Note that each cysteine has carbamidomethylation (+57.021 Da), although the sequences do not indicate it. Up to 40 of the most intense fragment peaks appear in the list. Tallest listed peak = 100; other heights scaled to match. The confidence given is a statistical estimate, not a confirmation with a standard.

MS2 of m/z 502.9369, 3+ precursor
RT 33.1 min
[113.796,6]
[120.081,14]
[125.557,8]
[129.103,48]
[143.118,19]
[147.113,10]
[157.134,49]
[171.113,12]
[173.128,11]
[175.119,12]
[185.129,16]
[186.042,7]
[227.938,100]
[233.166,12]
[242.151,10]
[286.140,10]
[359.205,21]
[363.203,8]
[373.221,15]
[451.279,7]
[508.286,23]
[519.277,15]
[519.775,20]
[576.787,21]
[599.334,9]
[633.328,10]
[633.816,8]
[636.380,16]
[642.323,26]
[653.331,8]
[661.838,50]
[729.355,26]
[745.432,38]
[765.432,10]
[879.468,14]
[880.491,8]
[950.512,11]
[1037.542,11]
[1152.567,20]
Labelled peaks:
175.119 y1 +R
508.286 y4 +GLY
636.380 y5 +K
765.432 y6 +E
879.468 y7 +N
950.512 y8 +A
1037.542 y9 +S
519.277 y9++
1152.567 y10 +D
576.787 y10++
633.328 y11++ +L
661.838 y12++ +G
185.129 b2 +AL
242.151 b3 +G
653.331 y12-NH3++
157.134 a2
143.118 LG-CO internal
171.113 LG internal
286.140 GLD internal
Candidate sequences:
#1 ALGLDSANEKGLYR (prob. 99%)
Formula: C65H107N19O22
Intensity explained: 46%
Bonds covered: 10 of 13
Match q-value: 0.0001
Order taken from the database: A1-L2, G11-Y13

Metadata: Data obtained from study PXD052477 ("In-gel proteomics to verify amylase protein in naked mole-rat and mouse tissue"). The study covers Mus musculus and Heterocephalus glaber. Sample details: extract: in-gel tryptic digest. Cleavage enzyme: trypsin. The instrument in this experiment was Orbitrap Exploris 480; ions were fragmented by HCD.